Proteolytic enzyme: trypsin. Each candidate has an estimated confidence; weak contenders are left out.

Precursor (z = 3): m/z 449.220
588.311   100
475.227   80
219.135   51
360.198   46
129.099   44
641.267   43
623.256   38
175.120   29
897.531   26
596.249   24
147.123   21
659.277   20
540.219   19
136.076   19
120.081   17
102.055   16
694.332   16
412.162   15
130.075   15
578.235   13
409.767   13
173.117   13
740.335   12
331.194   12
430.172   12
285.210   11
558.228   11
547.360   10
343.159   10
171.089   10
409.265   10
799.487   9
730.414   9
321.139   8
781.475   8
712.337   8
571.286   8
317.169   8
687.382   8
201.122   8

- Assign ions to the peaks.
  * 175.12 = y1 +R
* 360.20 = y3 +NA
* 475.23 = y4 +D
* 588.31 = y5 +L
* 687.38 = y6 +V
* 430.17 = b3 +EYH
* 558.23 = b4 +Q
* 659.28 = b5 +T
* 571.29 = y5-NH3
* 412.16 = b3-H2O
* 540.22 = b4-H2O
* 641.27 = b5-H2O
* 321.14 = b5-H2O^2
* 740.34 = b6-H2O
* 102.06 = a1
* 201.12 = int. TV
* 343.16 = int. LDN
* 136.08 = Imm-Y

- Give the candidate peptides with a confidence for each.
  EYHQTVLDNAR
Confidence: 99%

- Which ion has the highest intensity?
  That peak, m/z 588.311, is y5: the last 5 residues (LDNAR), charge 1+.

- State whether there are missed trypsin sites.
  No, none.

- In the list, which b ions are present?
  b3, b4 and b5.